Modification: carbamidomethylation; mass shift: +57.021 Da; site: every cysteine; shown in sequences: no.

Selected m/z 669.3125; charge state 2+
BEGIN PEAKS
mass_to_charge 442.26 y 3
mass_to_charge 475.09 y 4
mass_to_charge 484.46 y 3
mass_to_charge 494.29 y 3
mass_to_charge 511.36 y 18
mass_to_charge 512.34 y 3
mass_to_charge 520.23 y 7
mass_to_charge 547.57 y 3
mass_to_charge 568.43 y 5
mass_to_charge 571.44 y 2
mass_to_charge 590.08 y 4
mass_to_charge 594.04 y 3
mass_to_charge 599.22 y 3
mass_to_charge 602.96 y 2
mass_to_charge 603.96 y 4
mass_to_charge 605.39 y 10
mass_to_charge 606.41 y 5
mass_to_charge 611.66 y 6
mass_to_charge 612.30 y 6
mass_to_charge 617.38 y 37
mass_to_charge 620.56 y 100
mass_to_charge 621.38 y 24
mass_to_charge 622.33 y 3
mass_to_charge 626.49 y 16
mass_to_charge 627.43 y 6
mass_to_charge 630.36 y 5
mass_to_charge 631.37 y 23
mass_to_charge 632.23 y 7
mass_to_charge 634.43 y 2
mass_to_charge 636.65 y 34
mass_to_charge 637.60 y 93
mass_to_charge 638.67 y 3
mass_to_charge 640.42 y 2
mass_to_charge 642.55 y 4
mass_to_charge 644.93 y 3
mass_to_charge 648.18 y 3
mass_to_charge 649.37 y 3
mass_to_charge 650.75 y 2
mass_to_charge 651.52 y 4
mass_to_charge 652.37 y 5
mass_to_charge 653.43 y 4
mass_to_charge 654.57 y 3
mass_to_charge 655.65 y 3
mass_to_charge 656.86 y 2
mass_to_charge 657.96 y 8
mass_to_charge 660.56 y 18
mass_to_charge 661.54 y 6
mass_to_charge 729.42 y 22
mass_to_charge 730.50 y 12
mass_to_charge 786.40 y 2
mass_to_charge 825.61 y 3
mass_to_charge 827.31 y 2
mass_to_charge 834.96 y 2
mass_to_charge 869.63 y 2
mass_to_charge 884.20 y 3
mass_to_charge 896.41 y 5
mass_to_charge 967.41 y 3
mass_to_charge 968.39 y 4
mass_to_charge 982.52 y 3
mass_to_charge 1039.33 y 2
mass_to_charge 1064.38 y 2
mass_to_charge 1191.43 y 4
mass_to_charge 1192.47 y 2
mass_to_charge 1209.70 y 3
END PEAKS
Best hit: KEIAS[+79.9663]PPCVEK
Confidence: almost certain
Mods: phosphorylation on S5
Chemical formula: C54H93N14O21PS
Precursor mass error: +0.5 ppm
Share of listed intensity explained: 34%
Bond coverage: 4 of 10
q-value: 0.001
Taxon: Mus musculus
Ions assigned:
BEGIN PEAKS
mass_to_charge 442.26 y 3 ann b4
mass_to_charge 475.09 y 4 ann n/a
mass_to_charge 484.46 y 3 ann n/a
mass_to_charge 494.29 y 3 ann n/a
mass_to_charge 511.36 y 18 ann b5-H3PO4
mass_to_charge 512.34 y 3 ann b5-H3PO4 isotope
mass_to_charge 520.23 y 7 ann n/a
mass_to_charge 547.57 y 3 ann n/a
mass_to_charge 568.43 y 5 ann n/a
mass_to_charge 571.44 y 2 ann n/a
mass_to_charge 590.08 y 4 ann n/a
mass_to_charge 594.04 y 3 ann n/a
mass_to_charge 599.22 y 3 ann n/a
mass_to_charge 602.96 y 2 ann n/a
mass_to_charge 603.96 y 4 ann n/a
mass_to_charge 605.39 y 10 ann y10++
mass_to_charge 606.41 y 5 ann n/a
mass_to_charge 611.66 y 6 ann n/a
mass_to_charge 612.30 y 6 ann n/a
mass_to_charge 617.38 y 37 ann n/a
mass_to_charge 620.56 y 100 ann precursor-H3PO4++
mass_to_charge 621.38 y 24 ann n/a
mass_to_charge 622.33 y 3 ann n/a
mass_to_charge 626.49 y 16 ann n/a
mass_to_charge 627.43 y 6 ann n/a
mass_to_charge 630.36 y 5 ann n/a
mass_to_charge 631.37 y 23 ann n/a
mass_to_charge 632.23 y 7 ann n/a
mass_to_charge 634.43 y 2 ann n/a
mass_to_charge 636.65 y 34 ann n/a
mass_to_charge 637.60 y 93 ann n/a
mass_to_charge 638.67 y 3 ann n/a
mass_to_charge 640.42 y 2 ann n/a
mass_to_charge 642.55 y 4 ann n/a
mass_to_charge 644.93 y 3 ann n/a
mass_to_charge 648.18 y 3 ann n/a
mass_to_charge 649.37 y 3 ann n/a
mass_to_charge 650.75 y 2 ann n/a
mass_to_charge 651.52 y 4 ann n/a
mass_to_charge 652.37 y 5 ann n/a
mass_to_charge 653.43 y 4 ann n/a
mass_to_charge 654.57 y 3 ann n/a
mass_to_charge 655.65 y 3 ann n/a
mass_to_charge 656.86 y 2 ann n/a
mass_to_charge 657.96 y 8 ann n/a
mass_to_charge 660.56 y 18 ann precursor-H2O++
mass_to_charge 661.54 y 6 ann n/a
mass_to_charge 729.42 y 22 ann y6
mass_to_charge 730.50 y 12 ann y6 isotope
mass_to_charge 786.40 y 2 ann b7-NH3
mass_to_charge 825.61 y 3 ann n/a
mass_to_charge 827.31 y 2 ann n/a
mass_to_charge 834.96 y 2 ann n/a
mass_to_charge 869.63 y 2 ann n/a
mass_to_charge 884.20 y 3 ann n/a
mass_to_charge 896.41 y 5 ann y7
mass_to_charge 967.41 y 3 ann y8
mass_to_charge 968.39 y 4 ann n/a
mass_to_charge 982.52 y 3 ann y9-H3PO4
mass_to_charge 1039.33 y 2 ann n/a
mass_to_charge 1064.38 y 2 ann n/a
mass_to_charge 1191.43 y 4 ann n/a
mass_to_charge 1192.47 y 2 ann n/a
mass_to_charge 1209.70 y 3 ann y10
END PEAKS

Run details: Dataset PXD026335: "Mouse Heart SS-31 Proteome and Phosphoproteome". organism=Mus musculus. The study asks how aging changes the heart proteome and phosphoproteome in mice, and whether the mitochondria-targeted peptide elamipretide (SS-31) reverses these changes. Hearts from young mice, old mice, and old mice treated with elamipretide for 8 weeks were analysed by label-free shotgun proteomics. Conditions of this sample: material: heart; extract: phosphopeptide enrichment (Fe-IMAC); method: LTQ Orbitrap Velos, CID ion trap MS/MS. Protease used: trypsin. Fragmentation used: CID. MS2 resolution: low (0.5 m/z tolerance).